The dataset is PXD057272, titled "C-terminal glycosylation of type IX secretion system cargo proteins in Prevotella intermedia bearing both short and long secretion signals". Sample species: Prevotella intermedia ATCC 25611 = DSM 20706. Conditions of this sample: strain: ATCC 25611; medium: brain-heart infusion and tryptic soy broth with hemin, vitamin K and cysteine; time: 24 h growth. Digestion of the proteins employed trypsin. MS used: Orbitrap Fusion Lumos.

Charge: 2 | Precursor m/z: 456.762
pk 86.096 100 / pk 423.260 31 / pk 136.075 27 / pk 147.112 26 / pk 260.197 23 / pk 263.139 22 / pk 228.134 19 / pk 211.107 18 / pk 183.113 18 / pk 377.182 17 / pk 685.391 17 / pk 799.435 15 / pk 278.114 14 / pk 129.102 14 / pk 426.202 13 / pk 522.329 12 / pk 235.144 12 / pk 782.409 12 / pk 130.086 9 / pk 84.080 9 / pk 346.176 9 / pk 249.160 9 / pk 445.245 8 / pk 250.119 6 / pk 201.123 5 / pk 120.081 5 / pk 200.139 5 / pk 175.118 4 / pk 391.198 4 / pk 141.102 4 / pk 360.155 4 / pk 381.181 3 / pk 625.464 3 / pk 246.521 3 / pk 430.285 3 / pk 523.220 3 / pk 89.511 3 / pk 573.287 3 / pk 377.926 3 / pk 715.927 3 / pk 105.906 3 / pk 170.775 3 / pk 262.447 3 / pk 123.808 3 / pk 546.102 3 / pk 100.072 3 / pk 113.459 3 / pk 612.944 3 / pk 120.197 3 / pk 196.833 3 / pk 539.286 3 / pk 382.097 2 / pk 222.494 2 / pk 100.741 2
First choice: LNYVYLK (99%)
Elemental formula: C45H69N9O11
Bonds covered: 6 of 6
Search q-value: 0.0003
Neutral mass: 911.509 Da
Order taken from the database: none
Identified fragments:
pk 86.096 100 [L/I immonium] / pk 423.260 31 [y3] / pk 136.075 27 [Y immonium] / pk 147.112 26 [y1] / pk 260.197 23 [y2] / pk 263.139 22 [internal YV] / pk 228.134 19 [b2] / pk 211.107 18 [b2-NH3] / pk 183.113 18 [unknown] / pk 377.182 17 [internal NYV] / pk 685.391 17 [y5] / pk 799.435 15 [y6] / pk 278.114 14 [internal NY] / pk 129.102 14 [y1-H2O] / pk 426.202 13 [internal YVY] / pk 522.329 12 [y4] / pk 235.144 12 [internal YV-CO] / pk 782.409 12 [y6-NH3] / pk 130.086 9 [y1-NH3] / pk 84.080 9 [K-NH3 immonium] / pk 346.176 9 [unknown] / pk 249.160 9 [unknown] / pk 445.245 8 [unknown] / pk 250.119 6 [internal NY-CO] / pk 201.123 5 [unknown] / pk 120.081 5 [unknown] / pk 200.139 5 [a2] / pk 175.118 4 [unknown] / pk 391.198 4 [b3] / pk 141.102 4 [unknown] / pk 360.155 4 [unknown] / pk 381.181 3 [unknown] / pk 625.464 3 [unknown] / pk 246.521 3 [unknown] / pk 430.285 3 [unknown] / pk 523.220 3 [unknown] / pk 89.511 3 [unknown] / pk 573.287 3 [unknown] / pk 377.926 3 [unknown] / pk 715.927 3 [unknown] / pk 105.906 3 [unknown] / pk 170.775 3 [unknown] / pk 262.447 3 [unknown] / pk 123.808 3 [unknown] / pk 546.102 3 [unknown] / pk 100.072 3 [unknown] / pk 113.459 3 [unknown] / pk 612.944 3 [unknown] / pk 120.197 3 [unknown] / pk 196.833 3 [unknown] / pk 539.286 3 [internal YVYL] / pk 382.097 2 [unknown] / pk 222.494 2 [unknown] / pk 100.741 2 [unknown]